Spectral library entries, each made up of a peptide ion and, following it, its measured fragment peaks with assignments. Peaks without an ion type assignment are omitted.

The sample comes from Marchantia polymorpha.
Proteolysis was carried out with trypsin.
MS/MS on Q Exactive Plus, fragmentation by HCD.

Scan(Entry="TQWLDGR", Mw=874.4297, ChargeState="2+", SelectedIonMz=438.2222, x=np.array([646.329,232.140,230.113,460.250,347.167,757.359,175.119,378.692,159.091,201.123,212.102,202.117,315.154,330.139,101.071,158.092,213.087,629.306,416.191,774.390,229.118,112.087,230.629]), h=np.array([100,54,47,28,18,11,10,10,7,6,6,5,4,4,3,3,3,3,3,3,3,2,2]), label=["y5","y2","b2","y4","y3","y6-NH3","y1","y6-H2O^2","Imm-W","int LD-CO","b2-H2O","a2","y5-NH3^2","y3-NH3","Imm-Q","y1-NH3","b2-NH3","y5-NH3","b3","y6","int LD","Imm-R-NH3","y4^2"])
ID confidence: high

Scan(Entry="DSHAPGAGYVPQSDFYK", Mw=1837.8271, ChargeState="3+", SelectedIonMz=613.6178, x=np.array([884.412,136.075,442.710,411.161,856.357,693.294,659.301,226.118,129.102,340.124,147.112,828.359,428.175,787.358,446.203,457.244,434.198,575.248,636.275,955.424,120.081,738.311,313.150,310.176,130.086,198.124,770.333,350.133,572.270,866.396,110.072,383.166,101.071,419.675,545.272,769.352,393.151,322.113]), h=np.array([100,79,60,50,49,42,19,18,16,15,13,13,12,12,10,9,8,8,8,7,7,7,5,5,5,5,4,4,4,4,4,4,4,4,3,3,3,3]), label=["y7","Imm-Y","y7^2","b4","b9","b8","y5","int PQ","y1-H2O","b3","y1","a9","int PQSD","y6","int PGAGY","y3","y7-NH3^2","int PQSDF","b7","b10","Imm-F","int PQSDFY","int PQS","y2","y1-NH3","int PQ-CO","y6-NH3","int SDF","y4","y7-H2O","Imm-H","a4","Imm-Q","b9-H2O^2","int PGAGYV","y6-H2O","b4-H2O","b3-H2O"])
ID confidence: high

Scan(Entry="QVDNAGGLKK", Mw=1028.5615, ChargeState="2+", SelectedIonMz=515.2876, x=np.array([506.282,506.778,129.102,802.441,200.139,147.113,502.335,573.370,130.086,211.107,687.415,511.214,275.207,737.356,228.134,210.123,401.724,624.272,230.077,785.415,901.504,326.134,101.071,440.175,325.150,344.210,738.340,442.232,625.263,335.697,101.107,257.198,670.387,784.423,171.114]), h=np.array([100,96,80,59,44,39,27,22,20,19,18,17,15,15,14,10,10,10,10,9,8,8,8,8,7,7,5,5,4,4,4,4,4,4,4]), label=["precursor-H2O^2","precursor-NH3^2","y1-H2O","y8","a2","y1","y5","y6","y1-NH3","b2-NH3","y7","b5-NH3","y2","b8-H2O","b2","b2-H2O","y8^2","b7-H2O","int DN","y8-NH3","y9","b3-NH3","a1","b4-NH3","b3-H2O","y7^2","b8-NH3","b9^2","b7-NH3","y7-NH3^2","Imm-K","y2-H2O","y7-NH3","y8-H2O","int GL"])
ID confidence: high

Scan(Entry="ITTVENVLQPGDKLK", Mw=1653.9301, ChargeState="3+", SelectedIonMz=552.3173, x=np.array([657.391,187.144,898.533,768.424,215.139,720.905,771.428,173.128,101.071,129.102,147.113,329.199,201.123,398.203,511.287,343.161,1240.686,130.086,757.409,388.291,620.847,242.149,739.397,1111.647,244.092,298.176,785.449,767.446,197.128,560.339,670.383,384.715,997.597,641.309,639.384,270.108,444.207,260.197,740.384,214.118]), h=np.array([100,40,27,25,23,22,20,20,20,15,15,15,13,12,11,11,8,8,8,8,8,7,7,7,7,7,7,7,6,6,6,6,6,5,5,5,5,5,5,5]), label=["y6","a2","y8","y7-NH3","b2","y13^2","y14^2","int TV-CO","Imm-Q","y1-H2O","y1","y6^2","int TV","int PGDK","int PGDKL","int VEN","y11","y1-NH3","b7","y3","y11^2","int LQ","b7-H2O","y10","int EN","b3-H2O","y7","y7-H2O","b2-H2O","y5","y12^2","y7-NH3^2","y9","b6-NH3","y6-H2O","int PGD","int TVEN","y2","b7-NH3","int NV"])
ID confidence: high

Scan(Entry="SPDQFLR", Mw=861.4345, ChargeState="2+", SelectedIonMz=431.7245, x=np.array([678.356,388.208,563.329,157.097,435.270,185.092,175.119,213.086,546.301,775.406,379.695,288.201,282.108,300.118,661.335,341.144,379.201,244.092,545.316,418.244,660.342,158.091,428.175,391.158,271.176,488.215,422.718,157.108,112.087,101.071]), h=np.array([100,93,55,51,30,30,27,21,14,12,11,11,9,9,5,5,5,5,5,4,3,3,3,3,3,2,2,2,2,1]), label=["y5","y6^2","y4","a2","y3","b2","y1","int PD","y4-NH3","y6","y6-NH3^2","y2","b3-H2O","b3","y5-NH3","int PDQ","y6-H2O^2","int DQ","y4-H2O","y3-NH3","y5-H2O","y1-NH3","b4","int DQF","y2-NH3","int PDQF","precursor-H2O^2","y1-H2O","Imm-R-NH3","Imm-Q"])
ID confidence: high